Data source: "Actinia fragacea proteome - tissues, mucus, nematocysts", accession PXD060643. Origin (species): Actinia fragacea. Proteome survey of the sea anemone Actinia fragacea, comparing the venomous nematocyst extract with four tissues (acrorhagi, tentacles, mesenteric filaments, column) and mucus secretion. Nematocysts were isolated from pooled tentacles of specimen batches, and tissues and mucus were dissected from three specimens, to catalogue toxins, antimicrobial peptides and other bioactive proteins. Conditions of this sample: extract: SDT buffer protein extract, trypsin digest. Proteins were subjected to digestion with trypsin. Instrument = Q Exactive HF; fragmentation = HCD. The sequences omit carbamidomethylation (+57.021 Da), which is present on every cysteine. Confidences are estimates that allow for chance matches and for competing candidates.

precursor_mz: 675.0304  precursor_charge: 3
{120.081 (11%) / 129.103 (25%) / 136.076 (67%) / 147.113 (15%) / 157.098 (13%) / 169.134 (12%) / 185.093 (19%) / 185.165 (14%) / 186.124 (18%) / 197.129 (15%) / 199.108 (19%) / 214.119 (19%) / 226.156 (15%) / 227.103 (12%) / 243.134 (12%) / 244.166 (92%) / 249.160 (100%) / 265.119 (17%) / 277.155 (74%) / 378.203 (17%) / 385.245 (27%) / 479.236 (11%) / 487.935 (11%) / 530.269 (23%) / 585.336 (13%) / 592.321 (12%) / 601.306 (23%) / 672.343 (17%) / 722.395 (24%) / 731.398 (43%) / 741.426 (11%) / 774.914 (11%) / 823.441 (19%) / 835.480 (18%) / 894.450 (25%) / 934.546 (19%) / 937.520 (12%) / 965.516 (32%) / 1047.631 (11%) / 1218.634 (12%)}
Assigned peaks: 147.113 is y1 +K; 244.166 is y2 +P; 585.336 is y5 +NQV; 722.395 is y6 +H; 835.480 is y7 +I; 934.546 is y8 +V; 1047.631 is y9 +I; 731.398 is y13(2+); 774.914 is y14(2+) +S; 823.441 is y15(2+) +P; 277.155 is b2 +IY; 378.203 is b3 +T; 129.103 is y1-H2O; 226.156 is y2-H2O; 249.160 is a2; 157.098 is int. PS-CO; 169.134 is int. VP-CO; 185.093 is int. PS; 197.129 is int. VP; 199.108 is int. TP; 227.103 is int. PE; 265.119 is int. YT; 479.236 is int. HNQV; 136.076 is Imm-Y
Candidate: IYTPSPEGMIVIHNQVPK
P(correct): 99%
Other possibilities: none in contention
Modified residues: none; Calculated monoisotopic mass: 2022.0608 Da; Bonds covered: 11 of 17; Neutral mass: 2022.069 Da; Specificity: one end was not made by the enzyme; Order taken from the database: I1-Y2, P6-M9, N14-V16